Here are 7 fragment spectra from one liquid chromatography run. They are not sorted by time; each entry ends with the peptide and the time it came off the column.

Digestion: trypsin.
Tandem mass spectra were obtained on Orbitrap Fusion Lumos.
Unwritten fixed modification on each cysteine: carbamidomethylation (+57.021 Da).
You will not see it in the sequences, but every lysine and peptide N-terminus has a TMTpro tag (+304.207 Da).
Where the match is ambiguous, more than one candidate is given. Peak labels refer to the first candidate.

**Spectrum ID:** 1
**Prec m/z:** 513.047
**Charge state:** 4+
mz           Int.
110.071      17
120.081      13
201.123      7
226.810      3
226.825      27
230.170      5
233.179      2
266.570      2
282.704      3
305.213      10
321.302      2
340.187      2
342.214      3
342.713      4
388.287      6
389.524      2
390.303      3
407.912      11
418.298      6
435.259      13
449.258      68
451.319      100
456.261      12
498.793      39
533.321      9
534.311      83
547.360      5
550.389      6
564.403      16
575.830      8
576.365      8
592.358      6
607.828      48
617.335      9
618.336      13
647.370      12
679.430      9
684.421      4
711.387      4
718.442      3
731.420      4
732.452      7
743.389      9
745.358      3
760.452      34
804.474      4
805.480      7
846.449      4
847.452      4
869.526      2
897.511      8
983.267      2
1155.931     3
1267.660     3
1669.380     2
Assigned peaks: y1 +K (451.32), y2 +L (564.40), y2^2 (282.70), y3 +D (679.43), b1 +L (418.30), b2 +D (533.32), b3 +N (647.37), b4 +L (760.45), b5 +H (897.51), b5^2 (449.26), b6^2 +V (498.79), b7^2 +A (534.31), b8^2 +M[+15.9949] (607.83), b11^2 +VGD (743.39), y4-H2O (718.44), a1 (390.30), a4 (732.45), imm H (110.07), whole tag (305.21)
Peptide candidates:
#1 LDNLHVAM[+15.9949]VGDLK: 99%
RT: 70.1 min

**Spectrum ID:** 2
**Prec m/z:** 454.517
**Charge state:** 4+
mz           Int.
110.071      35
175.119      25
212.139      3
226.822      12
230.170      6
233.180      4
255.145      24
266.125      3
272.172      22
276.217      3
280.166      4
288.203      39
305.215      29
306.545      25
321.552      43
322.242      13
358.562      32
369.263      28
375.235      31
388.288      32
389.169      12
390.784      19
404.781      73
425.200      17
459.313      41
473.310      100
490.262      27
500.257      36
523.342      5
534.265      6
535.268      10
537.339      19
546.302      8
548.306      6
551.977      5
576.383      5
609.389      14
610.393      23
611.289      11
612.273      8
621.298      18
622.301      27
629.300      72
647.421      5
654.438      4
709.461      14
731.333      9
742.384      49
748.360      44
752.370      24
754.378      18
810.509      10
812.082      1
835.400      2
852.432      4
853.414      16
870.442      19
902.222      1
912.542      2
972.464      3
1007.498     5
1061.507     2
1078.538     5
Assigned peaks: y1 +R (175.12), y2 +P (272.17), y4 +NN (500.26), y5 +E (629.30), y6 +I (742.38), y7 +Q (870.44), y8 +H (1007.50), y9 +A (1078.54), b1^2 +K (369.26), b2^2 +A (404.78), b3^2 +H (473.31), b4^2 +Q (537.34), b4^3 (358.56), y2-NH3 (255.15), y5-H2O (611.29), y5-NH3 (612.27), y7-H2O (852.43), y7-NH3 (853.41), y9-NH3 (1061.51), int HQ (266.13), imm H (110.07), whole tag (305.22)
Peptide candidates:
#1 KAHQIENNPR: 99%
RT: 28.0 min

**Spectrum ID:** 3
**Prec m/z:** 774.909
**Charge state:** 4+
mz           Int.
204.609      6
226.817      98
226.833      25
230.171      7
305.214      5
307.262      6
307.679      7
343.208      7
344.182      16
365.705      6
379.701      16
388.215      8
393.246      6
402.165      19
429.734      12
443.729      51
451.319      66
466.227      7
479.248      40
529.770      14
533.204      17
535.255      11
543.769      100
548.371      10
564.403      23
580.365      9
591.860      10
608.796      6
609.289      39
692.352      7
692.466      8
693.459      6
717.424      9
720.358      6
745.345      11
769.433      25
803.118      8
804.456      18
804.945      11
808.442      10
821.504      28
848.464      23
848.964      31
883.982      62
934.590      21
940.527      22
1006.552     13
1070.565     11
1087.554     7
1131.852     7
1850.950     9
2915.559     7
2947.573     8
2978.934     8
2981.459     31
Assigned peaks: y1 +K (451.32), y7^2 (591.86), y10^2 +PEE (769.43), y11^2 +A (804.95), y12^2 +S (848.46), y13^2 +A (883.98), y14^2 +I (940.53), y16^2 +EM (1070.57), b4^2 (344.18), b5^2 +A (379.70), b6^2 +Q (443.73), b7^2 +A (479.25), b8^2 +E (543.77), b9^2 +M (609.29), b8-NH3^2 (535.26), whole tag (305.21), y12^2 13C (848.96)
Peptide candidates:
#1 MHGGAQAEMIASAPEEIRDLFSK: 99%
RT: 86.1 min

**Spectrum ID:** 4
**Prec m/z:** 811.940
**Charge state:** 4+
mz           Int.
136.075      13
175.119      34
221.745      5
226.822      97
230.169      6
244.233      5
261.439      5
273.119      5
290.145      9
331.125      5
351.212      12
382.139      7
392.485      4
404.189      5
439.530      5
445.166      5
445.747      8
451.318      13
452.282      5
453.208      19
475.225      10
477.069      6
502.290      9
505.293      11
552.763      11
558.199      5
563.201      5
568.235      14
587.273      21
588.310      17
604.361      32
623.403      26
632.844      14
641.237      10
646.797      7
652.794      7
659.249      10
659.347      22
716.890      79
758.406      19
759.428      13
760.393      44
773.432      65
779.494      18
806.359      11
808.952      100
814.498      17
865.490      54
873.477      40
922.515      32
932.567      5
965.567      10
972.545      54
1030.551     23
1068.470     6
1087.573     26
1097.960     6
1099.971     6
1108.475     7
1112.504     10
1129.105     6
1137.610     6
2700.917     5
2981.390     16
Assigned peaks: y1 +R (175.12), y2 +D (290.15), y3 +N (404.19), y4 +A (475.23), y5 +I (588.31), y6 +A (659.35), y7 +T (760.39), y8 +L (873.48), y9 +V (972.55), b1 +F (452.28), b8^2 (632.84), b10^2 +PA (716.89), b11^2 +I (773.43), b12^2 +A (808.95), b13^2 +L (865.49), b14^2 +N (922.52), b16^2 +TD (1030.55), b17^2 +N (1087.57), y2-NH3 (273.12), int NTD (331.13), int NTDN (445.17)
Peptide candidates:
#1 FETERPSLPAIALNTDNVVLTAIANDR: 99%
RT: 89.7 min

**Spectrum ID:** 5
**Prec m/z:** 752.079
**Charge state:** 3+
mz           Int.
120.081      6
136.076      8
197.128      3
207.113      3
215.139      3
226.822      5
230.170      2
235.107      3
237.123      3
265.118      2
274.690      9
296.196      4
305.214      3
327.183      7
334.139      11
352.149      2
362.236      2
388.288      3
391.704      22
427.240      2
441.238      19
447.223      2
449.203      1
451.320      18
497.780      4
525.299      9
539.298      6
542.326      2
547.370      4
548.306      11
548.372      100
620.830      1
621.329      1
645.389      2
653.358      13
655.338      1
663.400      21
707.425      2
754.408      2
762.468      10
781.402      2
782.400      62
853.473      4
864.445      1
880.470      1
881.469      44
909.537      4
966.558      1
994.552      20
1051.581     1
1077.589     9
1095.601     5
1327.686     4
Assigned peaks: y1 +K (451.32), y2 +P (548.37), y2^2 (274.69), y3 +D (663.40), y4 +V (762.47), y5 +F (909.54), b1 +G (362.24), b2 +Y (525.30), b3 +Q (653.36), b4 +E (782.40), b5 +V (881.47), b6 +I (994.55), b7 +T (1095.60), y3-H2O (645.39), b5-NH3 (864.45), b7-H2O (1077.59), b9-H2O (1327.69), a4 (754.41), a5 (853.47), a6 (966.56), int IT-H2O (197.13), int SF-CO (207.11), int IT (215.14), int SF (235.11), int TY-CO (237.12), int TY (265.12), int TYS-H2O (334.14), int TYS (352.15), int SFVD (449.20), imm F (120.08), imm Y (136.08), whole tag (305.21)
Peptide candidates:
#1 GYQEVITYSFVDPK: 99%
RT: 81.8 min

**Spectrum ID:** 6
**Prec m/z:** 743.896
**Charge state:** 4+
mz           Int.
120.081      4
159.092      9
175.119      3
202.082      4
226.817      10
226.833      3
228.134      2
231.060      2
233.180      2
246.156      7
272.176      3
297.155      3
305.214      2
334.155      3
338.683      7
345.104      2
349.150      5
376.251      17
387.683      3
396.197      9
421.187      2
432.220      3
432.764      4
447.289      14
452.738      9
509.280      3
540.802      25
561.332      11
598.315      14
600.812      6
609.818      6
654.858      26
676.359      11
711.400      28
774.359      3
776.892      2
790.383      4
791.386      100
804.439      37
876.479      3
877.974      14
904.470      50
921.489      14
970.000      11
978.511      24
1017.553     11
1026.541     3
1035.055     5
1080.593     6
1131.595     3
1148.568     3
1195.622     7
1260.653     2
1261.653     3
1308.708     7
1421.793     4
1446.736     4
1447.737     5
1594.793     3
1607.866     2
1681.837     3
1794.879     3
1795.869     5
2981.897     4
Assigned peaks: y1 +R (175.12), y2 +A (246.16), y4 +GE (432.22), y5^2 +K (432.76), y7 +SE (1080.59), y7^2 (540.80), y8 +D (1195.62), y8^2 (598.32), y9 +L (1308.71), y9^2 (654.86), y10 +L (1421.79), y10^2 (711.40), y11 +W (1607.87), y11^2 (804.44), y12^2 +F (877.97), y13^2 +S (921.49), y14^2 +N (978.51), y15^2 +L (1035.06), b1 +A (376.25), b2 +A (447.29), b3 +N (561.33), b4 +D (676.36), b5 +D (791.39), b6 +L (904.47), b7 +L (1017.55), b8 +N (1131.60), y14-NH3^2 (970.00), y15-NH3^2 (1026.54), b5-NH3 (774.36), a6 (876.48), int NS (202.08), int LN (228.13), int DD (231.06), int FW (334.16), int NDD (345.10), int NSF (349.15), int SFW (421.19), imm F (120.08), imm W (159.09), whole tag (305.21)
Peptide candidates:
#1 AANDDLLNSFWLLDSEKGEAR: 99%
RT: 88.1 min

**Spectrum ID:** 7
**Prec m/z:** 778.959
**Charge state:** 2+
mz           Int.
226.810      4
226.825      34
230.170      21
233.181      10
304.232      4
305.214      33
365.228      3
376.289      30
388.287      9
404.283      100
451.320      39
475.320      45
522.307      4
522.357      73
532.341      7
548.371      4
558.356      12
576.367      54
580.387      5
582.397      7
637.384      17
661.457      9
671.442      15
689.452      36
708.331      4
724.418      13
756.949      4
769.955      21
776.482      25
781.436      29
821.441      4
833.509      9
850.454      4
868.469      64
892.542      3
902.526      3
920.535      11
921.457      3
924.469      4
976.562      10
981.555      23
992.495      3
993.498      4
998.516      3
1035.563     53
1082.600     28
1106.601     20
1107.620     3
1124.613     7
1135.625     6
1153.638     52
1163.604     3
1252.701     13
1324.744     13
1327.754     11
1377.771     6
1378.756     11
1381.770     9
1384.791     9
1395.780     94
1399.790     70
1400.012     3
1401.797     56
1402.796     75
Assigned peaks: y1 +K (451.32), y2 +A (522.36), y3 +D (637.38), y4 +S (724.42), y5 +G (781.44), y6 +S (868.47), y7 +I (981.56), y8 +T (1082.60), y9 +A (1153.64), b1 +V (404.28), b2 +A (475.32), b3 +T (576.37), b4 +I (689.45), b5 +S (776.48), b6 +G (833.51), b7 +S (920.54), b8 +D (1035.56), b9 +A (1106.60), y6-H2O (850.45), y9-H2O (1135.63), b3-H2O (558.36), b4-H2O (671.44), b7-H2O (902.53), a1 (376.29), a3 (548.37), a4 (661.46), a7 (892.54), prec-H2O^2 (769.96), whole tag (305.21)
Peptide candidates:
#1 VATISGSDAK: 99%
RT: 50.8 min